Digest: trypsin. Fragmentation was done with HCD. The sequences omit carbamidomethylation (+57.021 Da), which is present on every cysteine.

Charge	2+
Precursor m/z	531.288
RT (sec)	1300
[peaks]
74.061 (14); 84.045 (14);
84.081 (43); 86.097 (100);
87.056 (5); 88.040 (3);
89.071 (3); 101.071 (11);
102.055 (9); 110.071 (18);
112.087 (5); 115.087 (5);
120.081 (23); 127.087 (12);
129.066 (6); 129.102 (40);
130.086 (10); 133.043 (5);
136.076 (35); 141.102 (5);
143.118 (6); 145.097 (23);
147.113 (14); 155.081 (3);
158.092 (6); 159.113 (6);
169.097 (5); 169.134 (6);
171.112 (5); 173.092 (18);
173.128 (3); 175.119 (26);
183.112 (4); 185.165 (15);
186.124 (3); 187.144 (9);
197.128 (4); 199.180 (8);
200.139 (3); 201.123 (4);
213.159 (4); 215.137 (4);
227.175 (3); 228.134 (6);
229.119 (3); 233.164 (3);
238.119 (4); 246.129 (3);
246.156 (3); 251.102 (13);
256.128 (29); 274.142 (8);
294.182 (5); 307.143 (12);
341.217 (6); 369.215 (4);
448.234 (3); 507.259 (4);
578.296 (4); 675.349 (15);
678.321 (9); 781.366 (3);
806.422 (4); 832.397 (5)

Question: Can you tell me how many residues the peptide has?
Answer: Its length is 10 residues.

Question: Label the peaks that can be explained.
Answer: a1 74.061 | imm(K-NH3) 84.081 | imm(L/I) 86.097 | y1-H2O 129.102 | y1-NH3 130.086 | imm(C(cam)) 133.043 | a2 145.097 | y1 147.113 | b2-H2O 155.081 | b2 173.092 | b3-H2O 256.128 | b3 274.142 | y2 307.143 | b4-H2O 369.215 | y4 507.259 | y5 578.296 | y6 675.349

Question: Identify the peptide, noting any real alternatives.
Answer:
#1 TATIPASLCK | 0.99

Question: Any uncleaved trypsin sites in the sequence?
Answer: None present.

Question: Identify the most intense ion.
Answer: The ion imm(L/I) gives the peak at m/z 86.097; it corresponds to the immonium ion of leucine or isoleucine.

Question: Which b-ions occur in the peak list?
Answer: b2 and b3.

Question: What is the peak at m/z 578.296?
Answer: It is y5 at m/z 578.296: the last 5 residues (ASLCK), charge 1+.